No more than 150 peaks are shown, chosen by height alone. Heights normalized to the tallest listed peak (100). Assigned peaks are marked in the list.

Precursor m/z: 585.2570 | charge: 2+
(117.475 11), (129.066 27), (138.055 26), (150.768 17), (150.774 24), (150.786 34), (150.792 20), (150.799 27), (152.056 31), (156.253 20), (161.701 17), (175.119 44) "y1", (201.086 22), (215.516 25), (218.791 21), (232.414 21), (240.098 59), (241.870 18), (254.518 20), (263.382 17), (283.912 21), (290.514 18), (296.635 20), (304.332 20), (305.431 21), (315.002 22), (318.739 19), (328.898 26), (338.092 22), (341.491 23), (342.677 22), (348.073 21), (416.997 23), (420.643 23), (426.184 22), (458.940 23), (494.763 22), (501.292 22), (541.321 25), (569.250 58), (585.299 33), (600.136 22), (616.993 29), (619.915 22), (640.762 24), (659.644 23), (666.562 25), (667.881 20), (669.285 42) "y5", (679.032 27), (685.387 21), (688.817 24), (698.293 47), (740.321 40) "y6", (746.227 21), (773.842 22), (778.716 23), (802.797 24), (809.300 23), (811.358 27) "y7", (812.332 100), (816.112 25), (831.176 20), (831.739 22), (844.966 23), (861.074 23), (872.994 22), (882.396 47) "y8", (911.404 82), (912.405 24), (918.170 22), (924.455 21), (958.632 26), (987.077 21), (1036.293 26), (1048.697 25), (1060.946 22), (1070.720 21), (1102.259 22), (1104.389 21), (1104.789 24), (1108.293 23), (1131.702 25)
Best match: SAEAAASEYDR
ID confidence: 90%
PTMs: none
Molecular formula: C47H72N14O21
Calculated mass: 1168.4996 Da
Mass error: -0.2 ppm
Explained intensity: 9%
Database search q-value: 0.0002
Protein match: Uncharacterized protein (CHLRE_07g319300v5, A0A2K3DIY0)
Protein positions: 236-246
Species: Chlamydomonas reinhardtii
Measured neutral mass: 1168.499 Da

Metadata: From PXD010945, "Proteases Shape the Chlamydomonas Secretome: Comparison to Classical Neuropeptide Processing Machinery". Organism(s): Chlamydomonas reinhardtii. Sample conditions: material: soluble secretome of mating gametes; extract: SDS-PAGE gel slice, tryptic digest. The protein sample was treated with trypsin for digestion. Source instrument: Orbitrap Fusion.